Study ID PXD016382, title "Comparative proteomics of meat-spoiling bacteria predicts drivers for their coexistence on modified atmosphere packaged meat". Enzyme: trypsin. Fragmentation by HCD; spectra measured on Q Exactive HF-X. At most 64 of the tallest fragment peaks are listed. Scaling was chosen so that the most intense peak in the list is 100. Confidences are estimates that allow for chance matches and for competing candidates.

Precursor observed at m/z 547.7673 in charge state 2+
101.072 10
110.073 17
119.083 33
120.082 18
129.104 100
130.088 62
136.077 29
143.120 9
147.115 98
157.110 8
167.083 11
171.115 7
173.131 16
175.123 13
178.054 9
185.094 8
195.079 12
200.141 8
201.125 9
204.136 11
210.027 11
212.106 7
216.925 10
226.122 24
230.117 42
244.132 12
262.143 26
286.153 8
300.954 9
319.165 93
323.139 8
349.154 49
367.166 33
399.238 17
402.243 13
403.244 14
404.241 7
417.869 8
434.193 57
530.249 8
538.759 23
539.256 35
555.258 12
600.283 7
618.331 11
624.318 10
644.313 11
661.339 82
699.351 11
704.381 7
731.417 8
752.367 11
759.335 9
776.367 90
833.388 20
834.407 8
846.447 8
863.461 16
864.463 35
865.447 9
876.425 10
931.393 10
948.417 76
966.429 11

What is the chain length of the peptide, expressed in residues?
A total of 9 residues.

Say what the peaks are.
imm. F = 120.08, y1-H2O = 129.10, y1-NH3 = 130.09, y1 = 147.12, y2-H2O = 244.13, y2 = 262.14, b2 = 286.15, y3 = 319.17, b3 = 399.24, y4 = 434.19, precursor-H2O++ = 538.76, precursor-NH3++ = 539.26, b5-NH3 = 644.31, b5 = 661.34, b6-NH3 = 759.34, b6 = 776.37, b7 = 833.39, b8-NH3 = 931.39, b8 = 948.42

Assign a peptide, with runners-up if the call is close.
RELFDDGDK (secure)

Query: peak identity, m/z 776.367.
Peak at m/z 776.367, assigned b6: the first 6 residues (RELFDD), charge 1+.

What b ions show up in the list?
b2, b3, b5, b6, b7 and b8.